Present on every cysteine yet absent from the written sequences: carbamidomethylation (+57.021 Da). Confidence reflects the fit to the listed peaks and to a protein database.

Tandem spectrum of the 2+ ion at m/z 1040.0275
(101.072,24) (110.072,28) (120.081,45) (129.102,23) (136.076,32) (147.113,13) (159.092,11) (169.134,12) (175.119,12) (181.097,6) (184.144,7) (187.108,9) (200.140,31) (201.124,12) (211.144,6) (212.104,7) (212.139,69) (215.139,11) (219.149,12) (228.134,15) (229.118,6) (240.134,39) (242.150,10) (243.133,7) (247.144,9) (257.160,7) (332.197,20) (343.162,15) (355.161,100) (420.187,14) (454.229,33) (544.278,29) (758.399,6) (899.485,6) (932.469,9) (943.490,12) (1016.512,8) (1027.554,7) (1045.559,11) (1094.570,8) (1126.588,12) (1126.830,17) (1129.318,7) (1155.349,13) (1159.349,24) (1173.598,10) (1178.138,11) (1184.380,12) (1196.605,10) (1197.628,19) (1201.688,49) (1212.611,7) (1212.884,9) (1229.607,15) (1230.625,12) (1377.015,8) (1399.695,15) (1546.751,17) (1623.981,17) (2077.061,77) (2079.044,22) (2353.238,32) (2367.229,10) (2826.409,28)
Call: YQQLFSDAVQELLPDFR[Label:13C(6)15N(4)]
Est. probability: 0.65
Observed mass: 2078.040 Da
Fragment matches: 101.072 -> imm(Q) | 120.081 -> imm(F) | 136.076 -> imm(Y) | 332.197 -> y2 | 420.187 -> b3 | 544.278 -> y4 | 899.485 -> y7 | 1027.554 -> y8 | 1197.628 -> y10 | 1399.695 -> y12 | 1546.751 -> y13 | 2079.044 -> precursor

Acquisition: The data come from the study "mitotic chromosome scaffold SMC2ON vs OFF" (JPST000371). Taxonomy: Gallus gallus. Mitotic chromosome scaffolds isolated from SILAC-labelled cells with SMC2 on or off, mixed, digested and analysed by LC-MS/MS with HCD on an LTQ Orbitrap Velos. Sample conditions: material: mitotic chromosome scaffold; silac mix: SMC2 on versus SMC2 off. Proteins were cut into peptides with trypsin. For these measurements the instrument was LTQ Orbitrap Velos.